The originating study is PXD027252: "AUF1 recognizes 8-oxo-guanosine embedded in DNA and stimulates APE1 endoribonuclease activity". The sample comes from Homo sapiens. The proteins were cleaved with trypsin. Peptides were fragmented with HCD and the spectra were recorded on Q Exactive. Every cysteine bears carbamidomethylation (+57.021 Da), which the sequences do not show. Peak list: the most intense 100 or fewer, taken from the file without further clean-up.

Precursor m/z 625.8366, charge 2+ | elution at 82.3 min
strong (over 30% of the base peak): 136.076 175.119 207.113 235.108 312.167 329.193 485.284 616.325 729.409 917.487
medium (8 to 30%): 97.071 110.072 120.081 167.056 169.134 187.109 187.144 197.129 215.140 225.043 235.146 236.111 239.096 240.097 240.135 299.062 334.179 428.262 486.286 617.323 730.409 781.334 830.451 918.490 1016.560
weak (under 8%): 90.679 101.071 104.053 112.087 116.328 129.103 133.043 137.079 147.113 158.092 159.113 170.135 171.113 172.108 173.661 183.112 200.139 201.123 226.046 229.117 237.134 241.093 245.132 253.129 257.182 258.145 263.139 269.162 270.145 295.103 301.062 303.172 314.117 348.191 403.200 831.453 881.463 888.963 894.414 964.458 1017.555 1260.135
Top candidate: AYVSTLMGVPGR
Estimated probability: 99%
Explained intensity: 73%
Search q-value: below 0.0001
From protein: Eukaryotic translation initiation factor 3 subunit F (EIF3F, O00303)
Residues: 215-226
Protein's organism: Homo sapiens
Order not fixed by the main ion series: A1-Y2, P10-G11
Ion assignments: 104.053 imm(M), 112.087 imm(R-17), 136.076 imm(Y), 137.079 imm(Y) 13C, 158.092 y1-17, 159.113 internal VS-28, 169.134 internal VP-28, 170.135 internal VP-28 13C, 175.119 y1, 187.109 internal VS, 187.144 internal TL-28, 197.129 internal VP, 207.113 a2, 215.140 internal TL, 235.108 b2, 235.146 internal YV-28, 236.111 b2 13C, 245.132 internal LM, 263.139 internal YV, 312.167 y3-17, 329.193 y3, 334.179 b3, 403.200 b4-18, 428.262 y4, 485.284 y5, 486.286 y5 13C, 616.325 y6, 617.323 y6 13C, 729.409 y7, 730.409 y7 13C, 830.451 y8, 831.453 y8 13C, 917.487 y9, 918.490 y9 13C, 1016.560 y10, 1017.555 y10 13C